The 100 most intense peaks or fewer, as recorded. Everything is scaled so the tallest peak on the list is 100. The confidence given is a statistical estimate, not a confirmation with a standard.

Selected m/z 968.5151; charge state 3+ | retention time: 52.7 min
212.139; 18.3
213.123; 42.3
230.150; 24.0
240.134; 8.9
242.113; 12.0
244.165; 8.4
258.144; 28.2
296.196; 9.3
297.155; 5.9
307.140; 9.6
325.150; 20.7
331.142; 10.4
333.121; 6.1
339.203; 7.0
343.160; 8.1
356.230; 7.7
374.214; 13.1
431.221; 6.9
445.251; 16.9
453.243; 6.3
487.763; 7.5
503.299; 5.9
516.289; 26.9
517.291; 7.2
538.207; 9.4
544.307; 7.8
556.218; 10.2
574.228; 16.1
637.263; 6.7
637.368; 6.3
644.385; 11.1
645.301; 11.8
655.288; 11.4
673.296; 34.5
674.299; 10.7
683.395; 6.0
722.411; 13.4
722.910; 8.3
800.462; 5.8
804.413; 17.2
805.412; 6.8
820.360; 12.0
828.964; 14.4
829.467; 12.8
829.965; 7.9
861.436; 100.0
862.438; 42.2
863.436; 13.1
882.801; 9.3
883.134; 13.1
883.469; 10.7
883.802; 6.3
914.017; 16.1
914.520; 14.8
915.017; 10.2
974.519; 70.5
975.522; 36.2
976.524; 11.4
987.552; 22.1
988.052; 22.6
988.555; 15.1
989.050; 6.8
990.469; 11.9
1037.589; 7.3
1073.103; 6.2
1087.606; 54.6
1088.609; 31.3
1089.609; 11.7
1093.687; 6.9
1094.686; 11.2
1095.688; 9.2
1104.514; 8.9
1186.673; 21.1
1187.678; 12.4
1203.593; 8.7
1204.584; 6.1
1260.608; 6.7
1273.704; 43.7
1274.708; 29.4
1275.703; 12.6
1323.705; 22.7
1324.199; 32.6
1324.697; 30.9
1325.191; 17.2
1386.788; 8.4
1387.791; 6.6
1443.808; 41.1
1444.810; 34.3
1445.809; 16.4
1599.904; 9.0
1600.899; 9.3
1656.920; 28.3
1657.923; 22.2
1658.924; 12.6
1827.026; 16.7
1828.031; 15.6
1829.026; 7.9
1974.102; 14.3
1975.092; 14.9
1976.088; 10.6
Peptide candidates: none found

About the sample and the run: Runs compare knockout and wild-type samples across two acquisition batches. The later batch pairs liver and lung samples from individual knockout and wild-type animals; the earlier batch splits samples into H and L groups. The sample: genotype: wild type. The enzyme used for digestion was trypsin. Precursor fragmentation: HCD.